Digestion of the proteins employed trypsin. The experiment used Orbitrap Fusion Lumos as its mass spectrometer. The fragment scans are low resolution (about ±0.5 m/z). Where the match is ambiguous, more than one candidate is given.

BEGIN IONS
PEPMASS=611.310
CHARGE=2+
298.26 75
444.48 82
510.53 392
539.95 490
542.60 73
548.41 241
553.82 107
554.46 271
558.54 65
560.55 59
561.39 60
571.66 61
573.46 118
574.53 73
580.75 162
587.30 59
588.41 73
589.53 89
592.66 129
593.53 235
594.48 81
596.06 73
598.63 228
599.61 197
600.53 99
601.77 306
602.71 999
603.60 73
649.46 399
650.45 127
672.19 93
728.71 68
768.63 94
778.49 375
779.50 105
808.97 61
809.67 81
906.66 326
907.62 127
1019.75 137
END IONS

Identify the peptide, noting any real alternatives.
TTIQEPTFER, probability 99%

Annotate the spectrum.
precursor-H2O^2 602.71, y5 649.46, y8^2 510.53, y6 778.49, y7 906.66, y8 1019.75, y7 13C 907.62, y5 13C 650.45, b5 573.46, y6 13C 779.50, b4 444.48, b3-H2O 298.26

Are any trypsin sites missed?
No site was missed.

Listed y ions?
y5, y6, y7 and y8.